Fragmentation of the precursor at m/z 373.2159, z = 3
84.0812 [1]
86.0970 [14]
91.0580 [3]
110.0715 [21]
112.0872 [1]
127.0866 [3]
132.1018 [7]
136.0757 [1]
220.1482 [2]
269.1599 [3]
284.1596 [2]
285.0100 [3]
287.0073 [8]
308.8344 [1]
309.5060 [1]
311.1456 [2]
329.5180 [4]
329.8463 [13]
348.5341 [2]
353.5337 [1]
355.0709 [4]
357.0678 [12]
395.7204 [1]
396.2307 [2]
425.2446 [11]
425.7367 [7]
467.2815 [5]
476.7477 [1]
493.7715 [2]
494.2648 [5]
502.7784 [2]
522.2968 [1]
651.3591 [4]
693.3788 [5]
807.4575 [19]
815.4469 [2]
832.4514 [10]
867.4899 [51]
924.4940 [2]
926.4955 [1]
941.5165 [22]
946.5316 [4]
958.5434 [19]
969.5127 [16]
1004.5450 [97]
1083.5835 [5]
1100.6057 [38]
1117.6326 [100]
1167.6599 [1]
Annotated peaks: 86.0970 imm(L/I) | 110.0715 imm(H) | 112.0872 imm(R-NH3) | 127.0866 a2 | 132.1018 y1 | 269.1599 y2 | 395.7204 y6-NH3^2 | 425.2446 b7^2 | 467.2815 b4 | 493.7715 b8^2 | 522.2968 y8-NH3^2 | 651.3591 y5 | 693.3788 b6 | 807.4575 y6 | 832.4514 b7-NH3 | 946.5316 y7-NH3 | 969.5127 b8-NH3 | 1117.6326 precursor
Proposed sequence: GPRRPERHL - 0.99
Modified residues: none
Molecular formula: C47H80N20O12
Error: -0.5 ppm
Matched intensity: 41%
Bonds covered: 5 of 8
Source protein: Numb-like protein (NUMBL, Q9Y6R0)
Protein positions: 10-18
Organism: Homo sapiens
Observed mass: 1116.626 Da

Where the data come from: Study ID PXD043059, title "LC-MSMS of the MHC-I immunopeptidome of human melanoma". The sample was sourced from Homo sapiens. Enzyme field: none; sample not digested. Acquired on orbitrap.